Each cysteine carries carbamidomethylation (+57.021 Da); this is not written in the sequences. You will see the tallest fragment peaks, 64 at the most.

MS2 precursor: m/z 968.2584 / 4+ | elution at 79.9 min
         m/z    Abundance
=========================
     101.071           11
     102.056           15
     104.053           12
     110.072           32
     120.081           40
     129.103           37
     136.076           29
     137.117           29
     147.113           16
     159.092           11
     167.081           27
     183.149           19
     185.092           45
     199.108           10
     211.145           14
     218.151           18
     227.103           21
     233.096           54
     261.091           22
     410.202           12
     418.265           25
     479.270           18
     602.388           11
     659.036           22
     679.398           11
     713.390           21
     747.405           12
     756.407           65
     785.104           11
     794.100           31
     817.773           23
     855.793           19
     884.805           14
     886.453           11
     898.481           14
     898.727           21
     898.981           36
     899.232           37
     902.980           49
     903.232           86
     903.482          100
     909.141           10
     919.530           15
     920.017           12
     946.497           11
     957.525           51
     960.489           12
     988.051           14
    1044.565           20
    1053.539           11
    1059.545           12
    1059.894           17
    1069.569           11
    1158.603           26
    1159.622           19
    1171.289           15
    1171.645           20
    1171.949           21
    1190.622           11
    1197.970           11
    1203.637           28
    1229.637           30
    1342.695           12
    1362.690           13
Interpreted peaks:
147.113,y1 +K
218.151,y2 +A
418.265,y4 +SL
602.388,y6 +AI
957.525,y9 +PEE
479.270,y9(2+)
1044.565,y10 +S
1158.603,y11 +N
1229.637,y12 +A
886.453,y16(2+)
1171.289,y32(3+)
1203.637,y33(3+) +P
902.980,y33(4+)
261.091,b2 +EM
129.103,y1-18
1190.622,b21-18(2+)
102.056,a1
233.096,a2
410.202,int PPTN
104.053,M immonium
110.072,H immonium
120.081,F immonium
136.076,Y immonium
903.232,y33(4+) M+1
903.482,y33(4+) M+2
Top hit: EMPPTNPIRLGLALNFSVFHYEIANSPEEAISLAK selected as M+1
Conf.: 0.85
Not ruled out: none
Intensity explained: 51%; Source protein: 14-3-3 protein sigma (SFN, P31947); Residues: 161-195; Taxon: Homo sapiens; Observed mass: 3869.004 Da (M+1 peak)

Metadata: Species sampled: Homo sapiens. Conditions of this sample: material: cell lysate; method: SILAC, Q Exactive; silac pair: MCF-10A vs MCF-7. Proteins were subjected to digestion with trypsin. Acquired with HCD fragmentation.